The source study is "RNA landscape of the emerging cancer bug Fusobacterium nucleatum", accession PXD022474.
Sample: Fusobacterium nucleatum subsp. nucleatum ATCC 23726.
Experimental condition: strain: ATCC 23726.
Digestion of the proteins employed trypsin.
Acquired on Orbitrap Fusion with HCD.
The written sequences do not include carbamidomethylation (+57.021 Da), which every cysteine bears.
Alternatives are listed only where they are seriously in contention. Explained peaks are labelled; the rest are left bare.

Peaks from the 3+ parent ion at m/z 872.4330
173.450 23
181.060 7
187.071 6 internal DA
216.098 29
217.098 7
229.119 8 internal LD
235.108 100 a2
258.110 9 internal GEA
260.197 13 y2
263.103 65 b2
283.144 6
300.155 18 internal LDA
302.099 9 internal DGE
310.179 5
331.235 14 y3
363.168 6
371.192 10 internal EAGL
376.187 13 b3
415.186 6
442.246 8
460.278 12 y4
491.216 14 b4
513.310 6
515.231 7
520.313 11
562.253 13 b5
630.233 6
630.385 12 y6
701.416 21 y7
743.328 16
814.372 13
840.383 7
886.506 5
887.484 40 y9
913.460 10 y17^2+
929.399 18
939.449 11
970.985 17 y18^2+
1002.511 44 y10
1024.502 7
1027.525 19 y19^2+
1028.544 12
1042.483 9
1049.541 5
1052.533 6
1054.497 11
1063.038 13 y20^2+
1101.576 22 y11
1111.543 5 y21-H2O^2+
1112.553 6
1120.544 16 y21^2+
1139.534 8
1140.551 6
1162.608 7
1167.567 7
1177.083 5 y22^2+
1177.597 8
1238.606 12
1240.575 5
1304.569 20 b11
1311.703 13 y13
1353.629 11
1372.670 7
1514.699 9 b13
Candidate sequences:
#1 DFLDALDENRDPLVDGEAGLEAIK (prob. 0.99)
Chemical formula: C113H179N29O42
Theoretical neutral mass: 2614.2762 Da
Error: +0.4 ppm
Bonds covered: 15 of 23
From protein: Oxidoreductase, NAD-binding domain protein (wlbA, D5RFG6)
Order not shown by the fragments: D1-F2, E8-D11, P12-L13, G16-E17, G19-L20, I23-K24